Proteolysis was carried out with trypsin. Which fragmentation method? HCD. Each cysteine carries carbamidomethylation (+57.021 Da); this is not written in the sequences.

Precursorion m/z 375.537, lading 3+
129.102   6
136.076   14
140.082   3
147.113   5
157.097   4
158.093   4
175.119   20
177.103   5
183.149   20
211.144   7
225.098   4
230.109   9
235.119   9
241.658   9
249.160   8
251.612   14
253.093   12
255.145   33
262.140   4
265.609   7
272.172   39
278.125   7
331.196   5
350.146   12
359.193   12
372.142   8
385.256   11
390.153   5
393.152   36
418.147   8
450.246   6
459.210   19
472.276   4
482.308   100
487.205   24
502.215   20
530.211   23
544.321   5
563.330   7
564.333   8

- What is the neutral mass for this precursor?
  The expression (m/z − 1.00728) × 3 evaluates to 1123.589 Da.

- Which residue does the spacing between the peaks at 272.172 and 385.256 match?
  The distance between the peaks is 113.084, which fits the residue mass of leucine or isoleucine (L/I), 113.084.

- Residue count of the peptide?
  The peptide has 9 residues.

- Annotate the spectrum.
  y1-NH3 = 158.093, y1 = 175.119, int(IP-CO) = 183.149, int(IP) = 211.144, int(HD-CO) = 225.098, y4²⁺ = 241.658, int(HD) = 253.093, y2-NH3 = 255.145, b4²⁺ = 265.609, y2 = 272.172, b2 = 278.125, y3 = 385.256, int(HDH) = 390.153, b3 = 393.152, y4 = 482.308, a4 = 502.215, b4 = 530.211

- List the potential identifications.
  (carb)-PHDHIPLPR - 0.99

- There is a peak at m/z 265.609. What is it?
  Identity of m/z 265.609: b4²⁺ - the first 4 residues (PHDH), charge 2+.

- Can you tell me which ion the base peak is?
  The peak at m/z 482.308 is assigned to y4, which represents the last 4 residues (PLPR), charge 1+.

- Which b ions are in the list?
  b2, b3 and b4.

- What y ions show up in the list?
  y1, y2, y3 and y4.